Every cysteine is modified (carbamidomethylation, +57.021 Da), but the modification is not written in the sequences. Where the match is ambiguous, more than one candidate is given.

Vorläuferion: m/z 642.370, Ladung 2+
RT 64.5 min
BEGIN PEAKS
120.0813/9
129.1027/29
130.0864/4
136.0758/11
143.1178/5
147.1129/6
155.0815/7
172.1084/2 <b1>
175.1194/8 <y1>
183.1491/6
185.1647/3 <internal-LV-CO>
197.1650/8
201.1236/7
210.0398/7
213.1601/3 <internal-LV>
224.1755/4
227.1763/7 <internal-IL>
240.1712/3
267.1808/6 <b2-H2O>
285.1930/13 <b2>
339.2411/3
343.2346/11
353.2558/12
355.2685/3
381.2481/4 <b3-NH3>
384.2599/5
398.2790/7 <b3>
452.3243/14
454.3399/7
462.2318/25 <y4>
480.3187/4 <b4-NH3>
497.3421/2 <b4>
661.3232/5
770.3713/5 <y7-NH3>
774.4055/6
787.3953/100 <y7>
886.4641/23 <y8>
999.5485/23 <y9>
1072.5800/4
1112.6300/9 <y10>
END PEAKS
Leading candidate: [Carbamyl]-KILVPIDGTER
How sure: 90%
Monoisotopic mass: 1282.7245 Da
Cleavages seen: 6 of 10
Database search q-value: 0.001
Protein: Universal stress protein A (UspA) (CD630_08120, Q18A09)
Measured neutral mass: 1282.725 Da

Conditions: Species sampled: Clostridioides difficile 630. The proteins underwent trypsin digestion. Spectra were recorded on Q Exactive HF using HCD fragmentation.